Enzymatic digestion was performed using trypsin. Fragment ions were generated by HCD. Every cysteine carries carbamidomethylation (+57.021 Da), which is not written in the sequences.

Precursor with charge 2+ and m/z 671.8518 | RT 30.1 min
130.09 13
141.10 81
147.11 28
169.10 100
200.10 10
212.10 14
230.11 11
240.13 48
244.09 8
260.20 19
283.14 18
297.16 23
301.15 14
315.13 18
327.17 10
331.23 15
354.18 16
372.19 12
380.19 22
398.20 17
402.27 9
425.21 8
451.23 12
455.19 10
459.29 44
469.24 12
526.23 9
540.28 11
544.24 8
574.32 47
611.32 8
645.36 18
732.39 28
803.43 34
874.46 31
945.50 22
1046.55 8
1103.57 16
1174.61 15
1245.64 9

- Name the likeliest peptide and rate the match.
  1. PAAGTAAASAN(+0.98)GAAIK, firm, 99%

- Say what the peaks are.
  y1-NH3 130.09
a2 141.10
y1 147.11
b2 169.10
internal AAG 200.10
internal AGT-H2O 212.10
internal AGT 230.11
b3 240.13
internal AN(+0.98)G 244.09
y2 260.20
b4 297.16
internal AAGT 301.15
internal AN(+0.98)GA 315.13
y3 331.23
b5-H2O 380.19
b5 398.20
y4 402.27
b6-H2O 451.23
y5 459.29
b6 469.24
b7 540.28
y6 574.32
b8 611.32
y7 645.36
y8 732.39
y9 803.43
y10 874.46
y11 945.50
y12 1046.55
y13 1103.57
y14 1174.61
y15 1245.64